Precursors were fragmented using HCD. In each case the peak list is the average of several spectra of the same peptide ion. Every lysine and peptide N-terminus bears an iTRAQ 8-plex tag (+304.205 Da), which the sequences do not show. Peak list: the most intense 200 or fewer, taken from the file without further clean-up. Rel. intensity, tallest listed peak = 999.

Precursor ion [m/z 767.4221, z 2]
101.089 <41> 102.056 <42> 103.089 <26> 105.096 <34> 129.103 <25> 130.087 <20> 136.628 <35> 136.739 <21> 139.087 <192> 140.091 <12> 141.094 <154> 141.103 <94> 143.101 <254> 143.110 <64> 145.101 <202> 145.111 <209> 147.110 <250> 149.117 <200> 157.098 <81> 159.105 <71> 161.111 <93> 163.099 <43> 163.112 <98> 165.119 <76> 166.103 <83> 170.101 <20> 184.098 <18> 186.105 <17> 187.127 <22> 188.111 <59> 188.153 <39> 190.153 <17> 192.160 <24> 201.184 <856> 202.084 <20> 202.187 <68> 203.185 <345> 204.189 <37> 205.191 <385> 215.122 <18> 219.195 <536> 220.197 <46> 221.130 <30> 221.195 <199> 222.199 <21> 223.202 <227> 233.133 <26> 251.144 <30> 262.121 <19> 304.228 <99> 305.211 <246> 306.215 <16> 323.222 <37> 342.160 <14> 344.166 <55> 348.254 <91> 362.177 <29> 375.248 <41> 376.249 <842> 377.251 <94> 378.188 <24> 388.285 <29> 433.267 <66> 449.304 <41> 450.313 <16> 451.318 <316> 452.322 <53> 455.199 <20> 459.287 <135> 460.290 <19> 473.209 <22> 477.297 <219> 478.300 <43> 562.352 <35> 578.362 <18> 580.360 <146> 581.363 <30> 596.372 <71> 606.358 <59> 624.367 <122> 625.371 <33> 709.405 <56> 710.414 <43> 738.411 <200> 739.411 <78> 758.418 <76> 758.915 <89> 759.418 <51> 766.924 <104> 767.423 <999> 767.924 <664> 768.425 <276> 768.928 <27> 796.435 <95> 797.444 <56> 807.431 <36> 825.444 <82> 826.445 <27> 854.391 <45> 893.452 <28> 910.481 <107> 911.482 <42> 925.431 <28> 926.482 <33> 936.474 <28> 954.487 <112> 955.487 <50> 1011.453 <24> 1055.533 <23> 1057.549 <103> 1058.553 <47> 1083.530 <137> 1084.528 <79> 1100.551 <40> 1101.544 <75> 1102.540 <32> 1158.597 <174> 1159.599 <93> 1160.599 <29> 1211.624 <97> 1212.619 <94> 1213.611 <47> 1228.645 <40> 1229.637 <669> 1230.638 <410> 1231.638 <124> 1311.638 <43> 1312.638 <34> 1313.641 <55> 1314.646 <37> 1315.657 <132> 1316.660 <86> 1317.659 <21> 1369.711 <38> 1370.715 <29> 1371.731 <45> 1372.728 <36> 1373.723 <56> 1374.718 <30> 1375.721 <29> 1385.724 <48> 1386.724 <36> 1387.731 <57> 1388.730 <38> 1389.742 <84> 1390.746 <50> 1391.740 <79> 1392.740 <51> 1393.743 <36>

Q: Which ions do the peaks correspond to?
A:
* 102.06 = Imm-E
* 305.21 = tag ion
* 306.22 = tag ion M+1
* 348.25 = a1+
* 376.25 = b1+
* 377.25 = b1+ M+1
* 449.30 = a2+
* 450.31 = a2+ M+1
* 451.32 = y1+
* 452.32 = y1+ M+1
* 459.29 = b2-H2O+
* 460.29 = b2-H2O+ M+1
* 477.30 = b2+
* 478.30 = b2+ M+1
* 562.35 = y2-H2O+
* 580.36 = y2+
* 581.36 = y2+ M+1
* 596.37 = a3+
* 606.36 = b3-H2O+
* 624.37 = b3+
* 625.37 = b3+ M+1
* 709.41 = y3+
* 710.41 = a4+
* 738.41 = b4+
* 739.41 = b4+ M+1
* 758.42 = precursor-H2O++
* 758.92 = precursor-NH3++
* 759.42 = precursor-NH3++ M+1
* 767.42 = precursor++
* 767.92 = precursor++ M+1
* 768.43 = precursor++ M+2
* 768.93 = precursor++ M+3
* 796.44 = y4+
* 797.44 = a5+
* 807.43 = b5-H2O+
* 825.44 = b5+
* 826.45 = b5+ M+1
* 893.45 = y5-NH3+
* 910.48 = y5+
* 911.48 = y5+ M+1
* 926.48 = a6+
* 936.47 = b6-H2O+
* 954.49 = b6+
* 955.49 = b6+ M+1
* 1055.53 = a7+
* 1057.55 = y6+
* 1058.55 = y6+ M+1
* 1083.53 = b7+
* 1084.53 = b7+ M+1
* 1158.60 = y7+
* 1159.60 = y7+ M+1
* 1160.60 = y7+ M+2

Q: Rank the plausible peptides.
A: ATFNSEEK, very strong, 99%

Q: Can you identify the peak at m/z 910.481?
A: What appears at m/z 910.481 is y5+, namely the last 5 residues (NSEEK), charge 1+.

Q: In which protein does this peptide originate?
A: 2-oxoglutarate dehydrogenase E1 component (sucA, P0AFG3), residues 193 to 200.

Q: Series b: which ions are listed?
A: b1, b2, b3, b4, b5, b6 and b7.

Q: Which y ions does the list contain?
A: y1, y2, y3, y4, y5, y6 and y7.